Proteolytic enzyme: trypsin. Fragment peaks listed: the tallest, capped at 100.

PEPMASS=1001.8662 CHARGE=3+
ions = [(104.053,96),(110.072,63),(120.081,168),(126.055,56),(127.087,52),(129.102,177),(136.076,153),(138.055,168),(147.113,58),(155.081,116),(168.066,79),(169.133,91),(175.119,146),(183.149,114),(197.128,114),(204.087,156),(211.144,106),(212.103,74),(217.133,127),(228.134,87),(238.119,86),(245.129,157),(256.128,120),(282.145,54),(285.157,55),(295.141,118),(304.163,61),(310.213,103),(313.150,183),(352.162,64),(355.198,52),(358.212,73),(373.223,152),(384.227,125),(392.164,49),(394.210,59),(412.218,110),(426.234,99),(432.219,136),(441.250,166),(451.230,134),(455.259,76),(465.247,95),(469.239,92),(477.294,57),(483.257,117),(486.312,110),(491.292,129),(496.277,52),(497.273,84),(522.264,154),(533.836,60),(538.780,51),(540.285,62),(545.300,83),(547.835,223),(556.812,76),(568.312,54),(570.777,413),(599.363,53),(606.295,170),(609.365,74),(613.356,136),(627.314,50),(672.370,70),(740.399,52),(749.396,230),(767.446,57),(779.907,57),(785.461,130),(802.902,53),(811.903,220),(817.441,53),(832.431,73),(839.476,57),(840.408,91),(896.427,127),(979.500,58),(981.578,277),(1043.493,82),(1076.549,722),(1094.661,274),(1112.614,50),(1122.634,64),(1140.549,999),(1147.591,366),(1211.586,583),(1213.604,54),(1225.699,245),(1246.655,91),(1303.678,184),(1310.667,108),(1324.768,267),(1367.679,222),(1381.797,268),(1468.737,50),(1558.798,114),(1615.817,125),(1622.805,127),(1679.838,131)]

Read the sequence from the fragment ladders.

Precursor m/z 1001.8662 at 3+ works out to 3002.577 Da neutral mass.

Starting from water plus a proton (19.018), the y series reads from the C-terminus:
y1 175.119: +156.101 = R
y2 304.163: +129.044 = E
y3 432.219: +128.056 = Q
y4 545.300: +113.081 = L/I
y6 749.396: +204.096 = a mass that would fit F + G
y7 896.427: +147.031 = M(+15.99)
y8 1043.493: +147.066 = F
y9 1140.549: +97.056 = P
y10 1211.586: +71.037 = A
y11 1310.667: +99.081 = V
y12 1367.679: +57.012 = G
y13 1468.737: +101.058 = T
y15 1622.805: +154.068 = a mass that would fit G + P
y16 1679.838: +57.033 = G
Final y -> MH+: 1323.75 = an unread stretch

Take a proton (1.007) as the start and read the b series from the N-terminus:
b2 211.144: +210.137 = a mass that would fit L/I + P
b3 358.212: +147.068 = F
b4 486.312: +128.100 = K
b ion 785.461: +299.149 = a mass that would fit L/I + W
b ion 981.578: +196.117 = a mass that would fit P + V
b ion 1094.661: +113.083 = L/I
b ion 1225.699: +131.038 = M
b ion 1324.768: +99.069 = V
b ion 1381.797: +57.029 = G

Result: [210.137 Da]FK[299.149 Da][196.117 Da]LMVG[154.068 Da]TGVAPFM(+15.99)[204.096 Da]LQER, incomplete where a mass is shown. Leu and Ile weigh the same, so both are written L.

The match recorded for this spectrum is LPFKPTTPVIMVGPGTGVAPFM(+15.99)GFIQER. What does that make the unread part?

Gap 210.137 -> LP (210.137)
Gap 299.149 -> PTT (299.148)
Gap 196.117 -> PV (196.121)
Gap 154.068 -> PG (154.074)
Gap 204.096 -> GF (204.090)
The peptide's calculated mass is 3002.576 Da.

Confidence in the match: very high, 99%
Fragment assignments: y1 = 175.119; y2 = 304.163; y3 = 432.219; y4 = 545.300; y6 = 749.396; y7 = 896.427; y8 = 1043.493; y9 = 1140.549; y9^2 = 570.777; y10 = 1211.586; y10^2 = 606.295; y11 = 1310.667; y12 = 1367.679; y13 = 1468.737; y15 = 1622.805; y15^2 = 811.903; y16 = 1679.838; y16^2 = 840.408; b2 = 211.144; b3 = 358.212; b4 = 486.312; b7 = 785.461; b9 = 981.578; b9^2 = 491.292; b10 = 1094.661; b10^2 = 547.835; b11 = 1225.699; b11^2 = 613.356; b12 = 1324.768; b13 = 1381.797; y7-CH4SO = 832.431; y8-CH4SO = 979.500; y9-CH4SO = 1076.549; y9-CH4SO^2 = 538.780; y11-CH4SO = 1246.655; y12-CH4SO = 1303.678; y15-CH4SO = 1558.798; y15-CH4SO^2 = 779.907; y15-H2O^2 = 802.902; y16-CH4SO = 1615.817; b7-H2O = 767.446; b7-H2O^2 = 384.227; b23-H2O^2 = 1147.591; a2 = 183.149; internal GP-CO = 127.087; internal GP = 155.081; internal PV-CO = 169.133; internal PV = 197.128; internal GPG = 212.103; internal PF-CO = 217.133; internal GVA = 228.134; internal PGT-H2O = 238.119; internal PF = 245.129; internal PGT = 256.128; internal PVI = 310.213; internal GPGT = 313.150; internal PFK = 373.223; internal PFM(+15.99) = 392.164; internal PGTGV = 412.218; internal PVIM = 441.250; internal PGTGVA = 483.257; internal PTTPV = 496.277; internal PTTPVI = 609.365; internal PFKPTT = 672.370; immonium M = 104.053; immonium F = 120.081